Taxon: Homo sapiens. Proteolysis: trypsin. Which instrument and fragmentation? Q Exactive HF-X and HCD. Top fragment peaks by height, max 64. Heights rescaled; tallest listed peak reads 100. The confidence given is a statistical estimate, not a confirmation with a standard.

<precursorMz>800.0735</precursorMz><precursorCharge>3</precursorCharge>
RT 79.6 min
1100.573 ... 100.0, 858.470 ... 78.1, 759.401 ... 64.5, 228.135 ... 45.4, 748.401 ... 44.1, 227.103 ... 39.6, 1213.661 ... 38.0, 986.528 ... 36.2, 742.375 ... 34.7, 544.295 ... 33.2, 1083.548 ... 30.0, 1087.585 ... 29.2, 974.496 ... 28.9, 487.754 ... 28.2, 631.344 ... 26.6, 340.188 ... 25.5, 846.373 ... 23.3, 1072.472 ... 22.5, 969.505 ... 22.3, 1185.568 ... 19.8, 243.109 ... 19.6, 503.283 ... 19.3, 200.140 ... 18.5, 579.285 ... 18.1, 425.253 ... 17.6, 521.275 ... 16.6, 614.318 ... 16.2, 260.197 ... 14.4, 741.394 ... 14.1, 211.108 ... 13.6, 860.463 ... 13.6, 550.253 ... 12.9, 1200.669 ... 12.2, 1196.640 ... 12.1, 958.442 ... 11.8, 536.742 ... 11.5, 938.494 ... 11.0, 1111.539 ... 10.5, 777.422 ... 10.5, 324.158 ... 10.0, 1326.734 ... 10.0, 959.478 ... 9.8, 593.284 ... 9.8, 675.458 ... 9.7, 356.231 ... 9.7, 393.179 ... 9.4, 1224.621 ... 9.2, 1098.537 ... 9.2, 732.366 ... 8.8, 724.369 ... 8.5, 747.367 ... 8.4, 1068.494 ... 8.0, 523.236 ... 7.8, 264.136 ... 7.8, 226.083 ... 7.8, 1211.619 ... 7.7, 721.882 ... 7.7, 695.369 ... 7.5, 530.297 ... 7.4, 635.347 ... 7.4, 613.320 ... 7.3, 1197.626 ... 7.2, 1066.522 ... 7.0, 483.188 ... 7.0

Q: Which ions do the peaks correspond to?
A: 260.197 y2, 503.283 y4, 631.344 y5, 759.401 y6, 858.470 y7, 986.528 y8, 1100.573 y9, 1213.661 y10, 1326.734 y11, 938.494 y16^2+, 724.369 y18^3+, 228.135 b2, 356.231 b3, 523.236 b4, 846.373 b7, 1072.472 b9, 536.742 b9^2+, 1185.568 b10, 593.284 b10^2+, 614.318 y5-17, 741.394 y6-18, 742.375 y6-17, 969.505 y8-17, 1083.548 y9-17, 1196.640 y10-17, 211.108 b2-17, 425.253 b4-98, 748.401 b7-98, 974.496 b9-98, 487.754 b9-98^2+, 1087.585 b10-98, 544.295 b10-98^2+, 1200.669 b11-98, 721.882 b13-98^2+, 200.140 a2, 227.103 int PE, 243.109 int NQ, 324.158 int PPE, 340.188 int PEI, 550.253 int PPEPE, 695.369 int PEIINQ

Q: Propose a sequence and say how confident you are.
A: VQKS(ph)PPEPEIINQVQQNELK 99%